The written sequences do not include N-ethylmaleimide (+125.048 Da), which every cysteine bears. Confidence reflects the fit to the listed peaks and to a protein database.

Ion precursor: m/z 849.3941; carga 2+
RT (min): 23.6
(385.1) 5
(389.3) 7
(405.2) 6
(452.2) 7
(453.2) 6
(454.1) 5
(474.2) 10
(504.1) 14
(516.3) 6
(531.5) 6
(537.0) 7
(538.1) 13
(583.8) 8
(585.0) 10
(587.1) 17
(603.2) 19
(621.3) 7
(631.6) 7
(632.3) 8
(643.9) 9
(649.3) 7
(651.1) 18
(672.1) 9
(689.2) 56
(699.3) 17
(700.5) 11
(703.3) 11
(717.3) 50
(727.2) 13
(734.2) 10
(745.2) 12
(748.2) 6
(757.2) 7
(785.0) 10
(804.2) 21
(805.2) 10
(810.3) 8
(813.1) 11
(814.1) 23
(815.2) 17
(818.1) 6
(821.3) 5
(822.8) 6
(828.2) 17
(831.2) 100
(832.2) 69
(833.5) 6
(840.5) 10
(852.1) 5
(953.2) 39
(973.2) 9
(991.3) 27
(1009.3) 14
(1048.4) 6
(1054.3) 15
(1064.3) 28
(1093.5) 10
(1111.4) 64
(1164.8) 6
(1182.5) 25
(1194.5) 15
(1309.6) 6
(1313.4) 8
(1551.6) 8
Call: AIAEMAGTTYGQDNQK, 0.99
Chemical formula: C70H112N20O27S | Error: +0.6 ppm | Backbone bonds with an ion: 11 of 15 | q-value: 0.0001
Interpreted peaks: 1111.4 -> y10 | 689.2 -> y6 | 953.2 -> y8 | 991.3 -> b10-H2O | 1182.5 -> y11 | 828.2 -> b9-H2O | 587.1 -> b6 | 1054.3 -> y9 | 1194.5 -> b12 | 504.1 -> y4 | 1009.3 -> b10 | 727.2 -> b8-H2O | 745.2 -> b8 | 840.5 -> precursor-H2O(2+) | 672.1 -> y6-NH3 | 1551.6 -> b15 | 1313.4 -> y12 | 632.3 -> y5 | 757.2 -> y14(2+) | 1309.6 -> b13 | 748.2 -> y14-H2O(2+) | 1048.4 -> b11-H2O | 385.1 -> b4

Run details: Proteins were proteolysed with trypsin. Data were collected with CID fragmentation on Orbitrap Fusion Lumos. The fragment scans are low resolution (about ±0.5 m/z).